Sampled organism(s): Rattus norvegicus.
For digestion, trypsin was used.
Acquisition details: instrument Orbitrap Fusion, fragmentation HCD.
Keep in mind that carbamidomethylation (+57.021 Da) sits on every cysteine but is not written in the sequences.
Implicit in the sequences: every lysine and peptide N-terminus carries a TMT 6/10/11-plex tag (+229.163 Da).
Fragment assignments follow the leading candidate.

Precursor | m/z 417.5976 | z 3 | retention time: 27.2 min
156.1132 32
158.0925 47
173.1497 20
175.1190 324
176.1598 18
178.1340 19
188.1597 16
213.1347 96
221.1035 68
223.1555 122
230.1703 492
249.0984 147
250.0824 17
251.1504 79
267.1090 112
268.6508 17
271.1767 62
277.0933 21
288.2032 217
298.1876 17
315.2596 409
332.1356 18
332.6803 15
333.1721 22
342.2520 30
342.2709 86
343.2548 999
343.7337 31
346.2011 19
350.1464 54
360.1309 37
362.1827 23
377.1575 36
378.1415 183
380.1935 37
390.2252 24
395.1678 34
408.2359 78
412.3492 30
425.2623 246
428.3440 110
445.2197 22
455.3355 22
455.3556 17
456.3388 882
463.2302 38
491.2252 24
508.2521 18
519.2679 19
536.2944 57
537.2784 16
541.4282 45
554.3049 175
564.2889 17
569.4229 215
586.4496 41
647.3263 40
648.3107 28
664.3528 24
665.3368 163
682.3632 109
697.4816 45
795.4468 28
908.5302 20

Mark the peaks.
{"y1": 175.1190, "y2": 288.2032, "y3": 425.2623, "y3^2": 213.1347, "y4": 554.3049, "y5": 682.3632, "y6": 795.4468, "y7": 908.5302, "b1": 343.2548, "b2": 456.3388, "b3": 569.4229, "b4": 697.4816, "y1-NH3": 158.0925, "y2-NH3": 271.1767, "y3-NH3": 408.2359, "y4-H2O": 536.2944, "y4-NH3": 537.2784, "y4-H2O^2": 268.6508, "y5-H2O": 664.3528, "y5-NH3": 665.3368, "y5-H2O^2": 332.6803, "y5-NH3^2": 333.1721, "a1": 315.2596, "a2": 428.3440, "a3": 541.4282, "internal-HI-CO": 223.1555, "internal-EH-H2O": 249.0984, "internal-HI": 251.1504, "internal-EH": 267.1090, "internal-EHI-H2O": 362.1827, "internal-QEH-H2O": 377.1575, "internal-EHI": 380.1935, "internal-QEH": 395.1678, "internal-LQEH": 508.2521, "cleaved tag": 230.1703}

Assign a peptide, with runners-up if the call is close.
ILLQEHIR
Match confidence: very strong, 99%

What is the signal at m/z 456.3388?
m/z 456.3388 is identified as b2, representing the first 2 residues (IL), charge 1+.

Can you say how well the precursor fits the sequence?
Compared with the calculated m/z (417.5976), the error amounts to 0.0 ppm.